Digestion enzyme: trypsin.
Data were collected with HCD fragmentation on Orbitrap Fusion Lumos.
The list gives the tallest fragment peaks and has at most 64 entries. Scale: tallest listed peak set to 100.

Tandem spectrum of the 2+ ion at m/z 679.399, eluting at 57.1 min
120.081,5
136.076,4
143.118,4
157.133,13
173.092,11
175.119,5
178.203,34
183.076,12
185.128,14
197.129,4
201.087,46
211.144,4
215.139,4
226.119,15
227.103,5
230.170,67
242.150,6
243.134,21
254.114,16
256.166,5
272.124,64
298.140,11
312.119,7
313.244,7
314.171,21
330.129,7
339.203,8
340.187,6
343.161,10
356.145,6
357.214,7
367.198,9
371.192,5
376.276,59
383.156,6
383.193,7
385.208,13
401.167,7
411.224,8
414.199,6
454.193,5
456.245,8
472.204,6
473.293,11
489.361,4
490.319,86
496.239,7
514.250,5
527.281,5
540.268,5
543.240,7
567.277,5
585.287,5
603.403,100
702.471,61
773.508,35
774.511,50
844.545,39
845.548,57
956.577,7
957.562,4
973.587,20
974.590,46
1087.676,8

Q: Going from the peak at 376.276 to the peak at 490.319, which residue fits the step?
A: Between the peaks lies a gap of 114.043, matching asparagine (N), for which the residue mass is 114.043.

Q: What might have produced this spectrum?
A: EAALEAAVLNK[+229.1629]
How sure: very strong

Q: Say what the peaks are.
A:
m/z 157.133: AL-CO internal
m/z 173.092: a2
m/z 183.076: b2-H2O
m/z 185.128: AL internal
m/z 201.087: b2
m/z 215.139: LE-CO internal
m/z 230.170: tag ion
m/z 242.150: AAV internal
m/z 243.134: LE internal
m/z 254.114: b3-H2O
m/z 256.166: AAL internal
m/z 272.124: b3
m/z 314.171: ALE internal
m/z 357.214: a4
m/z 367.198: b4-H2O
m/z 371.192: EAAV internal
m/z 376.276: y1
m/z 385.208: b4
m/z 473.293: y2-NH3
m/z 490.319: y2
m/z 496.239: b5-H2O
m/z 514.250: b5
m/z 567.277: b6-H2O
m/z 585.287: b6
m/z 603.403: y3
m/z 702.471: y4
m/z 773.508: y5
m/z 844.545: y6
m/z 973.587: y7

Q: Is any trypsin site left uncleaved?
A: No missed sites.

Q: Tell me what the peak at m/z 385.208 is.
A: m/z 385.208 is assigned as b4, that is, the first 4 residues (EAAL), charge 1+.

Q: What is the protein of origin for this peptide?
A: Constitutive coactivator of PPAR-gamma-like protein 1 (FAM120A, Q6A0A9), residues 1100 to 1110.

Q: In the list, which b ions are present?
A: b2, b3, b4, b5 and b6.